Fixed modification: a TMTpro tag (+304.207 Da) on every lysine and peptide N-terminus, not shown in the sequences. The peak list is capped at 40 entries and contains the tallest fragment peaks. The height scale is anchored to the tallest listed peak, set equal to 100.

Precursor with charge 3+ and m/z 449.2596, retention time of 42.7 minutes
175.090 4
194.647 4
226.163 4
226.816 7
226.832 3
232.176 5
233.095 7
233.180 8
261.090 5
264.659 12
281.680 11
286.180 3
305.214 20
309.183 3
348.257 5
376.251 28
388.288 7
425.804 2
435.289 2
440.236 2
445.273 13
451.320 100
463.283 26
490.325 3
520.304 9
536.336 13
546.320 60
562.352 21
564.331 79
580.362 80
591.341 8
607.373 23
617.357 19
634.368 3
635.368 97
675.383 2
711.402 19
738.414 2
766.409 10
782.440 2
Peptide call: ASTAMEK (0.99)
Formula: C45[13C]14H102N10[15N]4O18S
Mass error: +0.1 ppm
Matched intensity: 88%
Cleavages seen: 6 of 6
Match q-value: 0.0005
Marked peaks: 226.163 (y1++), 233.095 (internal ME-CO), 261.090 (internal ME), 281.680 (y2-H2O++), 305.214 (intact tag), 348.257 (a1+), 376.251 (b1+), 435.289 (a2+), 445.273 (b2-H2O+), 451.320 (y1+), 463.283 (b2+), 536.336 (a3+), 546.320 (b3-H2O+), 562.352 (y2-H2O+), 564.331 (b3+), 580.362 (y2+), 607.373 (a4+), 617.357 (b4-H2O+), 635.368 (b4+), 711.402 (y3+), 738.414 (a5+), 766.409 (b5+), 782.440 (y4+)

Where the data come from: Proteins were proteolysed with trypsin. Mass spectrometer used: Orbitrap Fusion Lumos.